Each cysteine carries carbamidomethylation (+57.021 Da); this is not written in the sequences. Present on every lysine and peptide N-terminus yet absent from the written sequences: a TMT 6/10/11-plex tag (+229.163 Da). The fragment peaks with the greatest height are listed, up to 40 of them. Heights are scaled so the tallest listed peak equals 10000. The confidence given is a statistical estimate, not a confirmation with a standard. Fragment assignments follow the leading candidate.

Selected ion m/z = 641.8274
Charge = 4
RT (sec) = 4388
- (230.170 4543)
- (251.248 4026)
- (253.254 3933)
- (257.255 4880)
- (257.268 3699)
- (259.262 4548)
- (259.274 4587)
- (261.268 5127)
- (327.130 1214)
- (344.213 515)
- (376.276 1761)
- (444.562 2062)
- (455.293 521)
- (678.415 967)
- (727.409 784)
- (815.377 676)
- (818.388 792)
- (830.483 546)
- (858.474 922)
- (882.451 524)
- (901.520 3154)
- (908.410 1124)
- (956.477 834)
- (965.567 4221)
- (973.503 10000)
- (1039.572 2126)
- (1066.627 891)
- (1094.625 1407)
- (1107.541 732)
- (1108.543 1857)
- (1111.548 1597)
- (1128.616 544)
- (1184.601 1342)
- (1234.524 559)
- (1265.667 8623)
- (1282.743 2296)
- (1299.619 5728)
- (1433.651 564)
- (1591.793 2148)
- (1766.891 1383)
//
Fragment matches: y(1) +K = 376.276 | y(6) = 1039.572 | y(8) +PE = 1265.667 | y(11) +PND = 1591.793 | b(1) +N = 344.213 | b(5) = 858.474 | b(6) +D = 973.503 | b(8) +PN = 1184.601 | b(9) +D = 1299.619 | y(3)-NH3 = 678.415 | b(4)-NH3 = 727.409 | b(6)-NH3 = 956.477 | a(5) = 830.483 | internal-NDP = 327.130 | cleaved tag = 230.170
Peptide: NRPFNDPNDPESEQYRK
Reliability: 90%
PTMs: only the fixed ones | Formula: C105[13C]8H172N30[15N]2O36 | Calculated monoisotopic mass: 2563.2821 Da | Bond coverage: 7 of 16 | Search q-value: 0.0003 | Source protein: Heterogeneous nuclear ribonucleoprotein A1/A3 (MGAL_10B015944, A0A8B6D225) | Residues whose order the peaks leave open: R2-N5, P7-N8, P10-E11, S12-R16

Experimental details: The specimen is from Mytilus galloprovincialis. Recorded for this sample: material: oocytes; multiplexed conditions: seawater control, DMSO 1.5 M, ethylene glycol 1.5 M, each cryoprotectant with flash freezing or monitored slow freezing; fraction: 3. Digestion was done with trypsin. The experiment used LTQ Orbitrap Elite as its mass spectrometer.